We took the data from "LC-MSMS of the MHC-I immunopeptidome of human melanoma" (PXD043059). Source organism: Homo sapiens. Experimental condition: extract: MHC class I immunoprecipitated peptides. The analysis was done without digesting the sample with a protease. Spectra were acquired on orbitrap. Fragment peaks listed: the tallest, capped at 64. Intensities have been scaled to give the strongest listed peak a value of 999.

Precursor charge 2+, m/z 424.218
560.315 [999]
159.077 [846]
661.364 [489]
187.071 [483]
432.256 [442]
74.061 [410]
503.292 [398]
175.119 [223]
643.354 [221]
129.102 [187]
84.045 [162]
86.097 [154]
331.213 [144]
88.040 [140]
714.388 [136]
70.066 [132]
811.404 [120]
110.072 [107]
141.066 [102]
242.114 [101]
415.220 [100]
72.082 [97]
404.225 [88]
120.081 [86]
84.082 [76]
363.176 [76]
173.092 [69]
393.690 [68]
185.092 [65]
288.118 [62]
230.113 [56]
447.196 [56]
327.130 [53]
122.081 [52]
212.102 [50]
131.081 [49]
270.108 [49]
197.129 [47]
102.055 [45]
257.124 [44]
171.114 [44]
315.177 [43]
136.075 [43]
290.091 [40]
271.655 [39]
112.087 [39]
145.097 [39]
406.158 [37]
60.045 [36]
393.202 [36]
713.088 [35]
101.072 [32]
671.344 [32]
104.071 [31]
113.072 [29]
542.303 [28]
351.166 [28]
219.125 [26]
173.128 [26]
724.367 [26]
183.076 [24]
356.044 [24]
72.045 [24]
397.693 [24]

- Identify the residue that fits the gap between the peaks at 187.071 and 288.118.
  A residue mass of 101.048, that of threonine (T), matches the observed gap of 101.047.

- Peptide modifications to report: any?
  Negative.

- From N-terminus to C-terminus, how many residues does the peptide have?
  Length: 9 residues.

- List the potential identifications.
  - DATGATGVR (99%)

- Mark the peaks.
  V immonium	72.082
T immonium	74.061
a1	88.040
R-NH3 immonium	112.087
AT-CO internal	145.097
a2	159.077
AT internal	173.092
y1	175.119
b2	187.071
ATG-H2O internal	212.102
ATG internal	230.113
b3-H2O	270.108
y6-H2O^2+	271.655
b3	288.118
b4-H2O	327.130
y3	331.213
y4	432.256
y5	503.292
y6-H2O	542.303
y6	560.315
y7-H2O	643.354
y7	661.364
y8-H2O	714.388

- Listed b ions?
  b2 and b3.

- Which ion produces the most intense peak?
  The peak at m/z 560.315 is the ion y6, which here means the last 6 residues (GATGVR), charge 1+.

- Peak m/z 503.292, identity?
  The annotation at m/z 503.292 is y5, which stands for the last 5 residues (ATGVR), charge 1+.